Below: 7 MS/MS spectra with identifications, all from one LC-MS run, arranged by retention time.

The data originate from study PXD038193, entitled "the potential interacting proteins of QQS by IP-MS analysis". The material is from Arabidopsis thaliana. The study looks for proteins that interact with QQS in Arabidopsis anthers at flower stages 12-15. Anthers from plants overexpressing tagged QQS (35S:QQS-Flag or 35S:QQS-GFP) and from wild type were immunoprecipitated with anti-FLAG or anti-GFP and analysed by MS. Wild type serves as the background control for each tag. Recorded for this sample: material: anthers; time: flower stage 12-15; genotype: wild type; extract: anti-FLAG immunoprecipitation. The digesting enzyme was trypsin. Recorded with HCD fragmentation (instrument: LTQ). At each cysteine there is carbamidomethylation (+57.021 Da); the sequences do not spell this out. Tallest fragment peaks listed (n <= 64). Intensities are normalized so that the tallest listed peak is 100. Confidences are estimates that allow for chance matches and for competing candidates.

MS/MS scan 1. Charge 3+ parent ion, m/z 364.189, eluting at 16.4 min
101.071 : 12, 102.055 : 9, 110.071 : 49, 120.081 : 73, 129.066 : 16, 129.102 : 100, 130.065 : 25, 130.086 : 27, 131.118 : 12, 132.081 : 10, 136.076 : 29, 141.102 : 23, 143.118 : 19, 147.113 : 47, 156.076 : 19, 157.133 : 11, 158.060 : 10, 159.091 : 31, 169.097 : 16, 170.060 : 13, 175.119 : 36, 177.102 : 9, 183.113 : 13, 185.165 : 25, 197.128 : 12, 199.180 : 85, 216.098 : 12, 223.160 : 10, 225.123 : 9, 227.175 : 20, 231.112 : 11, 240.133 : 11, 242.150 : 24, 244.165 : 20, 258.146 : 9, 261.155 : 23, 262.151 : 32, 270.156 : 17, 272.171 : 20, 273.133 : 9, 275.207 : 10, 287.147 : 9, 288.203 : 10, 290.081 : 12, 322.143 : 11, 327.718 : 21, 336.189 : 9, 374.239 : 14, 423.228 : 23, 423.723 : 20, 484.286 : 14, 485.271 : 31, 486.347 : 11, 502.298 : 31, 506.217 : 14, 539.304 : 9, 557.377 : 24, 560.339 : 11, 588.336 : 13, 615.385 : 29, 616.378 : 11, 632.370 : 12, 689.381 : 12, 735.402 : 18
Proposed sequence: TNWEDGLKK (90%)
Mods: none
Matched intensity: 21%
Observed mass: 1089.545 Da
Residues the ladder does not order: T1-N2, G6-L7
Fragment assignments: 102.06 is Imm-E; 129.10 is y1-H2O; 130.09 is y1-NH3; 147.11 is y1; 159.09 is Imm-W; 216.10 is b2; 223.16 is y4++; 275.21 is y2; 336.19 is y6-H2O++; 560.34 is y5; 689.38 is y6

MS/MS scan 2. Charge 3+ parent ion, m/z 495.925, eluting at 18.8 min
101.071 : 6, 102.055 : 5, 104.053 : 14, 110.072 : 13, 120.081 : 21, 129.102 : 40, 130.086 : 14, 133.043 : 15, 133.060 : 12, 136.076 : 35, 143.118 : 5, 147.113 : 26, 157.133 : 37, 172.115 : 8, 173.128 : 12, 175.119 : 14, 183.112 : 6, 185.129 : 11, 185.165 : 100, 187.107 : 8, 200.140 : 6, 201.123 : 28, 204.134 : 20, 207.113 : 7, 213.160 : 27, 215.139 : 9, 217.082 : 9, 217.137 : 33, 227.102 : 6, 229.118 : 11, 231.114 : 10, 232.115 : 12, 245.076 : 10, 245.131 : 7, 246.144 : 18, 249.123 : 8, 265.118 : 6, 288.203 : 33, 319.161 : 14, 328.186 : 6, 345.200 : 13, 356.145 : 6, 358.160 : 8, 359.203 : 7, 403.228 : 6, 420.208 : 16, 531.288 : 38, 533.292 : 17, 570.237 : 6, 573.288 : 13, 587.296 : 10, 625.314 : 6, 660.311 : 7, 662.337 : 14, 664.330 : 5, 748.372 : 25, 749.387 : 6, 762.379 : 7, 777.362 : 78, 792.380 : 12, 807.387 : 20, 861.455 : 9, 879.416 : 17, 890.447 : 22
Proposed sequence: AKPEEVDSVGADLR (90%)
Mods: none
Matched intensity: 12%
Observed mass: 1484.753 Da
Residues the ladder does not order: A1-K2, P3-V9, G10-A11
Fragment assignments: 102.06 is Imm-E; 175.12 is y1; 183.11 is b2-NH3; 200.14 is b2; 288.20 is y2; 319.16 is b6-NH3++; 403.23 is y3; 531.29 is y5

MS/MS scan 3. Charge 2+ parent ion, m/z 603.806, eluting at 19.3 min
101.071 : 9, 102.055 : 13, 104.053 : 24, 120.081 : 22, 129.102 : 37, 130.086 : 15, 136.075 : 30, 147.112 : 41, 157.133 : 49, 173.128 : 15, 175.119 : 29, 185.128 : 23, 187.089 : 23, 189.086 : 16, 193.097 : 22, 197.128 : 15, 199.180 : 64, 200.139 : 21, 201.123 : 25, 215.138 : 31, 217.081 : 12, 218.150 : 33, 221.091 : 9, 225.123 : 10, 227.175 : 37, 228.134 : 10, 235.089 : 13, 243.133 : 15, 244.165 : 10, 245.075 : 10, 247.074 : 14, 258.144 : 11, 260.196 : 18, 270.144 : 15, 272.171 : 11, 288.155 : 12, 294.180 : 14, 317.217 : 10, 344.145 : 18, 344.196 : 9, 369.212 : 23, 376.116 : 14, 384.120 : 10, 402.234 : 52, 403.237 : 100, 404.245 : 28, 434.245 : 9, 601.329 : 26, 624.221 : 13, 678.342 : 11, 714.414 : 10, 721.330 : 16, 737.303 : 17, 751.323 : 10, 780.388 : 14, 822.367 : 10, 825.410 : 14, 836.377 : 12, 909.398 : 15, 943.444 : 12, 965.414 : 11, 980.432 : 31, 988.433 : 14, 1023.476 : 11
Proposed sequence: LLASASDDGMVK (99%)
Mods: none
Matched intensity: 23%
Observed mass: 1205.597 Da
Residues the ladder does not order: S6-D8, G9-V11
Fragment assignments: 104.05 is Imm-M; 129.10 is y1-H2O; 130.09 is y1-NH3; 147.11 is y1; 199.18 is a2; 227.18 is b2; 434.25 is y4; 751.32 is y7; 822.37 is y8; 909.40 is y9; 980.43 is y10

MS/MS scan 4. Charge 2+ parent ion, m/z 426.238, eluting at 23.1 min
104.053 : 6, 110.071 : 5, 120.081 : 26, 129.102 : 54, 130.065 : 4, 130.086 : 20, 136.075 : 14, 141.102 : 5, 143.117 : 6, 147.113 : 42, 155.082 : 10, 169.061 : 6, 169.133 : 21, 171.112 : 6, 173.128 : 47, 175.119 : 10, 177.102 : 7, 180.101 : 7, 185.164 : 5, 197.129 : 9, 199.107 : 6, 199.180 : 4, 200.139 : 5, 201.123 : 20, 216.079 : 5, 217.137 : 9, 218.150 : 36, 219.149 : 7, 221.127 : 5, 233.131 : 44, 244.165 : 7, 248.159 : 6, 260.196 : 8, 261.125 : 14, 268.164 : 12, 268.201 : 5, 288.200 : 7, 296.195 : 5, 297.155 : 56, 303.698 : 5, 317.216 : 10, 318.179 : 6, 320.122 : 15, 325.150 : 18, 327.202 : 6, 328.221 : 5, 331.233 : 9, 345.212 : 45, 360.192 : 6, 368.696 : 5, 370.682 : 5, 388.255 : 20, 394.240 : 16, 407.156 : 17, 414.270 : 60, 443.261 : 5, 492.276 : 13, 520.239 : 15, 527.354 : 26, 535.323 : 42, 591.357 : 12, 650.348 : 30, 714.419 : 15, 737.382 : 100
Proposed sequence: M(ox)IVFPTK (90%)
Mods: oxidation on M1
Matched intensity: 31%
Observed mass: 850.461 Da
Residues the ladder does not order: M1-I2
Fragment assignments: 104.05 is Imm-M; 120.08 is Imm-F; 129.10 is y1-H2O; 130.09 is y1-NH3; 147.11 is y1; 197.13 is b2-CH4SO; 233.13 is a2; 248.16 is y2; 261.13 is b2; 296.20 is b3-CH4SO; 327.20 is y3-H2O; 345.21 is y3; 360.19 is b3; 394.24 is precursor-CH4SO++; 443.26 is b4-CH4SO; 492.28 is y4; 591.36 is y5
Looks chimeric with: ISDFGLAK, charge 2, m/z 425.74; its peaks: 201.12 is b2; 218.15 is y2; 331.23 is y3; 388.26 is y4; 520.24 is b5; 535.32 is y5; 650.35 is y6; 737.38 is y7

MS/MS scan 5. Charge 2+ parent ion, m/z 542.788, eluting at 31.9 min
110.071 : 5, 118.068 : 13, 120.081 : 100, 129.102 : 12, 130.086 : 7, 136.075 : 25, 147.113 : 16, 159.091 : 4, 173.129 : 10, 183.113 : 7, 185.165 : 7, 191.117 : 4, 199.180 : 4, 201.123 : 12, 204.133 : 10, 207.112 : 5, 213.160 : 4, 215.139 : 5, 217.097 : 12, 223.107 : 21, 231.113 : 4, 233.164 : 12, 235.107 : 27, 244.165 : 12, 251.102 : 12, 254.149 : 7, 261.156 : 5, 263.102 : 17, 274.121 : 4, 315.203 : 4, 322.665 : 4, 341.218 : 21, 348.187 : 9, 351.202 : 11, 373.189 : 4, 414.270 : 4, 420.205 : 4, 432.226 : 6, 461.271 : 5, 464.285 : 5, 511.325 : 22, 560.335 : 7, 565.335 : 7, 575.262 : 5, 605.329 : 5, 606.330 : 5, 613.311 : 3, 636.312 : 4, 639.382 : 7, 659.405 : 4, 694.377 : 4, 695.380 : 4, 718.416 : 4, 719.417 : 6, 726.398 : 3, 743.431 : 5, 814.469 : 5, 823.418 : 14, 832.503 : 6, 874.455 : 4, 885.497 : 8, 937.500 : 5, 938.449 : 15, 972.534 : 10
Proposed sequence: FDYVVISGGK (99%)
Mods: none
Matched intensity: 44%
Observed mass: 1083.561 Da
Residues the ladder does not order: none
Fragment assignments: 120.08 is Imm-F; 129.10 is y1-H2O; 130.09 is y1-NH3; 136.08 is Imm-Y; 147.11 is y1; 185.17 is internal VI-CO; 204.13 is y2; 213.16 is internal VI; 235.11 is a2; 261.16 is y3; 263.10 is b2; 348.19 is y4; 461.27 is y5; 560.34 is y6; 659.41 is y7; 937.50 is y9; 938.45 is b9
Looks chimeric with: ISAADLSLAPK, charge 2, m/z 543.31; its peaks: 201.12 is b2; 244.17 is y2; 315.20 is y3; 743.43 is y7; 814.47 is y8; 885.50 is y9; 972.53 is y10

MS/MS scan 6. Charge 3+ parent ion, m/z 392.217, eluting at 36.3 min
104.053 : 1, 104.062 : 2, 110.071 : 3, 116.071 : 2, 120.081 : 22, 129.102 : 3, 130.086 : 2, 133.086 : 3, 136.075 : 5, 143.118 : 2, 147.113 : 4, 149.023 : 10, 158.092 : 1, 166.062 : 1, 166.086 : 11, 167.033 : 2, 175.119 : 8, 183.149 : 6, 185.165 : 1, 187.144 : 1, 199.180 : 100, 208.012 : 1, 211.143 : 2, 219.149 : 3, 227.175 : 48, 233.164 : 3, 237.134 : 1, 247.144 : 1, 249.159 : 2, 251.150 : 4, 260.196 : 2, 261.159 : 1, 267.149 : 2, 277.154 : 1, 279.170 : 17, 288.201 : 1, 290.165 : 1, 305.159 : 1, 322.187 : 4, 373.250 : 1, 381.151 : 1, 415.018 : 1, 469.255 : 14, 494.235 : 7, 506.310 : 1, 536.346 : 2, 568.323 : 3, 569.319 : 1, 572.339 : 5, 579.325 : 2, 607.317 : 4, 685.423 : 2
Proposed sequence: IHQDLVFFR (99%)
Mods: none
Matched intensity: 22%
Observed mass: 1173.629 Da
Residues the ladder does not order: I1-H2, Q3-D4
Fragment assignments: 110.07 is Imm-H; 120.08 is Imm-F; 158.09 is y1-NH3; 175.12 is y1; 251.15 is b2; 305.16 is y2-NH3; 322.19 is y2; 381.15 is internal HQD; 469.26 is y3; 494.24 is b4; 568.32 is y4; 579.33 is a5; 607.32 is b5

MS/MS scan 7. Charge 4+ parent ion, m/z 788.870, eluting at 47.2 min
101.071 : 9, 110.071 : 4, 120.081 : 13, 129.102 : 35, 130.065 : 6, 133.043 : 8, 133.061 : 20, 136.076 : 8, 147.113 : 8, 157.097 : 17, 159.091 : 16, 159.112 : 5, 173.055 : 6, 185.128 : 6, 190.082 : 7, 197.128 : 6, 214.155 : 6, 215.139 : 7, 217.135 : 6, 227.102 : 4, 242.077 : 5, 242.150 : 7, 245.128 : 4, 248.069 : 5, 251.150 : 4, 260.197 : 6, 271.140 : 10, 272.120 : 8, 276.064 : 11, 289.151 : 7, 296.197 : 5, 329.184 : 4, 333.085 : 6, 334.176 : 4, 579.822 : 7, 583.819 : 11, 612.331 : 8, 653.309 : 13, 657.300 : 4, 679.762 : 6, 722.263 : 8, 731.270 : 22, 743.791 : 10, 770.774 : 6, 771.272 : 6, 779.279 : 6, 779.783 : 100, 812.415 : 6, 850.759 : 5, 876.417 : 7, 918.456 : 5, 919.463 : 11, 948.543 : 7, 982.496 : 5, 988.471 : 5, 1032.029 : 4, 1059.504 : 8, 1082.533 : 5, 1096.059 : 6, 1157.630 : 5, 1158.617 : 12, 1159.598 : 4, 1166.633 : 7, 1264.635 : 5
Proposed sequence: GVDCGDGGPFGAVIVHNNEVVASCHNMVLK (90%)
Mods: only the fixed ones
Matched intensity: 23%
Organism: Arabidopsis thaliana
Observed mass: 3151.451 Da
Residues the ladder does not order: G1-V2, D3-G8, P9-F10, G11-A12, I14-V15, H16-V21, S23-V28
Fragment assignments: 110.07 is Imm-H; 120.08 is Imm-F; 129.10 is a2; 133.04 is Imm-C(cam); 147.11 is y1; 157.10 is b2; 260.20 is y2; 333.09 is internal DCG; 812.42 is y22+++; 876.42 is y15++; 982.50 is y17++; 988.47 is y8; 1032.03 is y18++; 1059.50 is y9; 1096.06 is y20++